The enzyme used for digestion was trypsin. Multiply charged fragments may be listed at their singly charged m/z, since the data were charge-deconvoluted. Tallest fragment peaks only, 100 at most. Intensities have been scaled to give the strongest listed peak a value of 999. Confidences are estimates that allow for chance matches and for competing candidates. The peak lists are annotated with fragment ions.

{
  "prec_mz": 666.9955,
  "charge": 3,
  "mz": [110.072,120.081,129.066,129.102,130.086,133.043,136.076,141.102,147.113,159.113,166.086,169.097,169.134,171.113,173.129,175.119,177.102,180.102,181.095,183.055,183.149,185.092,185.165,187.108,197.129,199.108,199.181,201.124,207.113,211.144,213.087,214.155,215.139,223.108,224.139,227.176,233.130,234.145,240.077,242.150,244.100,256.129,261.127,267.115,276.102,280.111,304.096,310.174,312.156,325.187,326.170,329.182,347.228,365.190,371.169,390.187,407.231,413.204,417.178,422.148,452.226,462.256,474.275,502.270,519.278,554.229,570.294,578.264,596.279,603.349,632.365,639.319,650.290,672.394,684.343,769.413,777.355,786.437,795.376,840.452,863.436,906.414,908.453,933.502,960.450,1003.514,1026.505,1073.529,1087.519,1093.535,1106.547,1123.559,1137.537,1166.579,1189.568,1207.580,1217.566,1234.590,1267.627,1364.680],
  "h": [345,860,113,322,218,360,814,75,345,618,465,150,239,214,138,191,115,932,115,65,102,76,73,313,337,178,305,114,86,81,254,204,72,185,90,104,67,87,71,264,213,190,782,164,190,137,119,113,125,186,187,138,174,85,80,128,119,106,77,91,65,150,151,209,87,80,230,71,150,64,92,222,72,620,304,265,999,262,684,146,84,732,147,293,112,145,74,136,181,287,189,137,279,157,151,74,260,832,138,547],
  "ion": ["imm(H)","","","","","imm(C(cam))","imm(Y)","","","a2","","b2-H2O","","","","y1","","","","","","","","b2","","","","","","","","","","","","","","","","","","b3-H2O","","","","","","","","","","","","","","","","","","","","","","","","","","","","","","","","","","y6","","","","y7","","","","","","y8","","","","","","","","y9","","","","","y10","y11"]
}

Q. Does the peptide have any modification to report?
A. Yes. Modification entry: carbamidomethylation on C15.

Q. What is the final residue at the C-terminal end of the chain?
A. R, that is, arginine.

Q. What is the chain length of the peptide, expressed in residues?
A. 17 residues in total.

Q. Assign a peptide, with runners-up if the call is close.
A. SVSYPTPTYYAHLAC[+57.0215]LR
Posterior probability: 0.99

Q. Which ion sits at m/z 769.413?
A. The peak at m/z 769.413 is y6: the last 6 residues (HLACLR), charge 1+.

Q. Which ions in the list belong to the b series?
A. b2.

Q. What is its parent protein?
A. Protein argonaute-2 isoform X1 (LOC118265413, A0A9R0F667, Spodoptera frugiperda), residues 1057 to 1073 (other genes whose proteins hold it: 3).